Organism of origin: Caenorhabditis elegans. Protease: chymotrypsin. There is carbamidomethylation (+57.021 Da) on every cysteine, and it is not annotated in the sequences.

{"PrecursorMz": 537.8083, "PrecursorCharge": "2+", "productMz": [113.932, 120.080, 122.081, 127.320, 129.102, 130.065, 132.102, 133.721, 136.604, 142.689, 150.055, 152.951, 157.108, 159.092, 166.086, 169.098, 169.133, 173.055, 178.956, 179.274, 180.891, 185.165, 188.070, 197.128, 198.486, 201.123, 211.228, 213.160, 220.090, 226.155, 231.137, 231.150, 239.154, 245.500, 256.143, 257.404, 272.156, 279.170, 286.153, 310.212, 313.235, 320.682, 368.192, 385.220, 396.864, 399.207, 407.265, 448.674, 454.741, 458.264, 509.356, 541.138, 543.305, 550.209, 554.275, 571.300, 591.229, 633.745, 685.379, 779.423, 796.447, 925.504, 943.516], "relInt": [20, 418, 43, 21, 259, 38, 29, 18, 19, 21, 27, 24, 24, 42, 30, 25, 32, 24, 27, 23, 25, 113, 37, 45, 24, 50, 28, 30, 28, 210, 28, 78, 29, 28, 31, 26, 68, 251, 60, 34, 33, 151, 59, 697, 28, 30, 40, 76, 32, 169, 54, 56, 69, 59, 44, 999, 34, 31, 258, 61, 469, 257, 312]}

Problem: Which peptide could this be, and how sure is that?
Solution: RLDWPKFL 0.99

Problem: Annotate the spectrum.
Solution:
132.10 y1
279.17 y2
407.27 y3
385.22 b3
571.30 b4
286.15 b4++
796.45 b6
943.52 b7
368.19 b3-NH3
554.28 b4-NH3
779.42 b6-NH3
925.50 b7-H2O
543.31 a4
226.16 internal PK
120.08 imm F
159.09 imm W

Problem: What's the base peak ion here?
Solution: The peak at m/z 571.300 is the ion b4, which here means the first 4 residues (RLDW), charge 1+.

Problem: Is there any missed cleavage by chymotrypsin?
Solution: Missed cleavage count: 2; located after L2 and F7.